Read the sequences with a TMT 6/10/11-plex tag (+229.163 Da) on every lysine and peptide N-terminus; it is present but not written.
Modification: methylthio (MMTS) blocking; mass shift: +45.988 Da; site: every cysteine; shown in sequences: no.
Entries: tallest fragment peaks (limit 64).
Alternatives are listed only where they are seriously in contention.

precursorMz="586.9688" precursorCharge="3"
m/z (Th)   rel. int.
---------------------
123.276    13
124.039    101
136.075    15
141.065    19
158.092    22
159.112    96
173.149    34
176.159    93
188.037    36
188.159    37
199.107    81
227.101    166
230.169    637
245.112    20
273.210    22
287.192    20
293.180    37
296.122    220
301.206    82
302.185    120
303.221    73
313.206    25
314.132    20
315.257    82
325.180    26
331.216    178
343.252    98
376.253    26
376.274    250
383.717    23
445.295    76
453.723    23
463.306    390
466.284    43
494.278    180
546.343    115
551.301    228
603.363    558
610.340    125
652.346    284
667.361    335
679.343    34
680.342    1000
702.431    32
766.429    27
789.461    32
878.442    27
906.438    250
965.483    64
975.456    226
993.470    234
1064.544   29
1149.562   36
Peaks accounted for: 136.075 is Y immonium; 199.107 is internal EP-CO; 227.101 is internal EP; 230.169 is intact tag; 296.122 is internal PES-H2O; 303.221 is a1; 314.132 is internal PES; 325.180 is y4-H2O++; 331.216 is b1; 376.274 is y1; 383.717 is y5++; 445.295 is y2-H2O; 463.306 is y2; 466.284 is a2; 494.278 is b2; 546.343 is y3-CH4SO; 551.301 is b3; 603.363 is y4-CH4SO; 610.340 is y3; 652.346 is a4; 667.361 is y4; 680.342 is b4; 702.431 is y5-CH4SO; 766.429 is y5; 789.461 is y6-CH4SO; 878.442 is a6; 906.438 is b6; 965.483 is y7-NH3; 975.456 is b7-H2O; 993.470 is b7; 1149.562 is b9
Candidate: TYGEPESVGM[+15.9949]SK (confidence 99%)
Chemical formula: C70[13C]8H125N15[15N]2O26S
Error: -3.7 ppm
Backbone bonds with an ion: 10 of 11
Measured neutral mass: 1757.885 Da
Order not fixed by the main ion series: P5-E6

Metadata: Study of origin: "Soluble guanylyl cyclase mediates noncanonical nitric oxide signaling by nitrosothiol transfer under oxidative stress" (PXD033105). The study's record names Mus musculus and Rattus norvegicus. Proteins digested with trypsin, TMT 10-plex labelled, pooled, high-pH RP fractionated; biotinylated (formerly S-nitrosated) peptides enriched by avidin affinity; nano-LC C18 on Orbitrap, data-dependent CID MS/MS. The peptides result from digestion with trypsin. Analysis was carried out on Q Exactive HF.